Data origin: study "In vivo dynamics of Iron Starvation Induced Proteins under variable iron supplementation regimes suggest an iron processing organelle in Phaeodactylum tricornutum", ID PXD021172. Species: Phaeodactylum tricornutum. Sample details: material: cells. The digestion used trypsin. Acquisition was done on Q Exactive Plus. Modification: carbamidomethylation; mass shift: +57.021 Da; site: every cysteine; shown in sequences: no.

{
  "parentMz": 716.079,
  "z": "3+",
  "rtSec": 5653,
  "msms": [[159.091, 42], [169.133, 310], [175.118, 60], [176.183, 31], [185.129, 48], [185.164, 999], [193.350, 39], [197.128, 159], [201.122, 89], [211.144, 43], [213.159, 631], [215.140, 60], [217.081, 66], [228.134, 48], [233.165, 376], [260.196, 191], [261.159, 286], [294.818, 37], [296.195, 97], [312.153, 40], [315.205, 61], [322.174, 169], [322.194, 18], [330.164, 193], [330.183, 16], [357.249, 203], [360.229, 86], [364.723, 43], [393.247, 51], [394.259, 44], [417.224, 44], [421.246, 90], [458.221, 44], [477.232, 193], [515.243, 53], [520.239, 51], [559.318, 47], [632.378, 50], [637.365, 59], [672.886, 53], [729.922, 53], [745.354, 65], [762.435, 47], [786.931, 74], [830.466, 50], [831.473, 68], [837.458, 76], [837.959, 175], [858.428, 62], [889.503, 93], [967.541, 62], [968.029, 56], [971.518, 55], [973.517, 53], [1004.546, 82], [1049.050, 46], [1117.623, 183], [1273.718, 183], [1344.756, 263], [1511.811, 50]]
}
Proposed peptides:
- VLFLTDIAGVLDKEMQLLK [confident, 99%]
Modified residues: none | Theoretical neutral mass: 2145.2119 Da | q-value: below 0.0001 | Measured neutral mass: 2145.215 Da | Stretches of unproven order: V1-L2, D6-I7, G9-V10, K13-E14, M15-L17, L18-K19
Peak identities:
* 185.13 = int(IA)
* 185.16 = a(2)
* 197.13 = int(LT-H2O)
* 213.16 = b(2)
* 215.14 = int(LT)
* 217.08 = int(TD)
* 228.13 = int(AGV)
* 233.17 = int(LF-CO)
* 260.20 = y(2)
* 261.16 = int(LF)
* 312.15 = int(LTD-H2O)
* 330.16 = int(LTD)
* 360.23 = b(3)
* 477.23 = int(FLTD)
* 559.32 = y(9)++
* 632.38 = y(5)
* 637.37 = y(11)++
* 672.89 = y(12)++
* 786.93 = y(14)++
* 837.46 = y(15)++
* 889.50 = y(7)
* 967.54 = y(17)++
* 1004.55 = y(8)
* 1117.62 = y(9)
* 1273.72 = y(11)
* 1344.76 = y(12)